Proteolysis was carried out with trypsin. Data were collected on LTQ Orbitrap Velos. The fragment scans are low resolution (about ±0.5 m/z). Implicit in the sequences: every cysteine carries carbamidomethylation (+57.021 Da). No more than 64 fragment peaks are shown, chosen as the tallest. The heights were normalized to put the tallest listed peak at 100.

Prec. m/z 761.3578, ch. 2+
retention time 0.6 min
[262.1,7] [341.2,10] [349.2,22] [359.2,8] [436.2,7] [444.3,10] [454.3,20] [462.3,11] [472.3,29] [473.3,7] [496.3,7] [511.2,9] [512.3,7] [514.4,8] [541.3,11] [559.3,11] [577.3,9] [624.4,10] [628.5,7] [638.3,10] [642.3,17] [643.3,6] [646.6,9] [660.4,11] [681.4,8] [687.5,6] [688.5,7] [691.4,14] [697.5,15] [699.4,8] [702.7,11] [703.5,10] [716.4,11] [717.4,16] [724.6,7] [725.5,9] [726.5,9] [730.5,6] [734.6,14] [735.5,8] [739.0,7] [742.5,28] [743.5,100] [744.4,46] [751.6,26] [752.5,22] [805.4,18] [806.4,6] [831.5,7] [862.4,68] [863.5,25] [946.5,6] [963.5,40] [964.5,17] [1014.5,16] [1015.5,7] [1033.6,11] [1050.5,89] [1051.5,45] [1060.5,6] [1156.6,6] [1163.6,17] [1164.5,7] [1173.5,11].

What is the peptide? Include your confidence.
GATEISTGNNDLSSR
Probability: 0.99

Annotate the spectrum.
262.1 (y2) | 349.2 (y3) | 462.3 (y4) | 577.3 (y5) | 691.4 (y6) | 805.4 (y7) | 862.4 (y8) | 963.5 (y9) | 1050.5 (y10) | 1163.6 (y11) | 697.5 (y13++) | 359.2 (b4) | 472.3 (b5) | 559.3 (b6) | 660.4 (b7) | 717.4 (b8) | 831.5 (b9) | 1060.5 (b11) | 1173.5 (b12) | 946.5 (y9-NH3) | 341.2 (b4-H2O) | 454.3 (b5-H2O) | 541.3 (b6-H2O) | 642.3 (b7-H2O) | 699.4 (b8-H2O) | 1156.6 (b12-NH3) | 444.3 (a5 or y4-H2O) | 473.3 (b5 M+1) | 643.3 (b7-H2O M+1) | 806.4 (y7 M+1) | 863.5 (y8 M+1) | 964.5 (y9 M+1) | 1051.5 (y10 M+1) | 1164.5 (y11 M+1)

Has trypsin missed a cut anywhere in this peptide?
Zero missed sites.

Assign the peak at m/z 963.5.
Peak m/z 963.5 -> y9: the last 9 residues (TGNNDLSSR), charge 1+.

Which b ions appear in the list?
b4, b5, b6, b7, b8, b9, b11 and b12.

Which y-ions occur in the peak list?
y2, y3, y4, y5, y6, y7, y8, y9, y10, y11 and y13.